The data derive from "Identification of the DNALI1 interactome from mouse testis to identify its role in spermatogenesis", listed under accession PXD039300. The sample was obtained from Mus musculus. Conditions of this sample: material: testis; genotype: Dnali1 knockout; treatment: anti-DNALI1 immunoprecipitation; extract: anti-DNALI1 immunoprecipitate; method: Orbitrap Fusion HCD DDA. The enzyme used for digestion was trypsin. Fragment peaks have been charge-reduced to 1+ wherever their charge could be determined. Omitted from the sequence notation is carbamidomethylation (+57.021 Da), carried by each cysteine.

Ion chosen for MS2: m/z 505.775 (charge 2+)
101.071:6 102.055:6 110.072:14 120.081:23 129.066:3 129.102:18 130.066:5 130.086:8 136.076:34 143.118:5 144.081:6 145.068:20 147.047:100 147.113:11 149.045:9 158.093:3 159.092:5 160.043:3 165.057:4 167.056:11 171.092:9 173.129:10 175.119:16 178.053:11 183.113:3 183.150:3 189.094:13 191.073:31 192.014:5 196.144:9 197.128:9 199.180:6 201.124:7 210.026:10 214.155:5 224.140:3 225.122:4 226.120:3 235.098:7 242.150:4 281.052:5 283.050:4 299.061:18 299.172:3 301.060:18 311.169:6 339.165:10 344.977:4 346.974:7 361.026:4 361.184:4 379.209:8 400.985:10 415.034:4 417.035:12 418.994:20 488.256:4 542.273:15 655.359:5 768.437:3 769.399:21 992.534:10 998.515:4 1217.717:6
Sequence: QLNLYGFR (prob. 99%)
Mods: none | Bond coverage: 5 of 7 | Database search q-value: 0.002
Assignments:
101.071: a1
120.081: imm(F)
136.076: imm(Y)
158.093: y1-NH3
175.119: y1
214.155: a2
224.140: b2-H2O
225.122: b2-NH3
242.150: b2
339.165: b3-NH3
379.209: y3
542.273: y4
655.359: y5
769.399: y6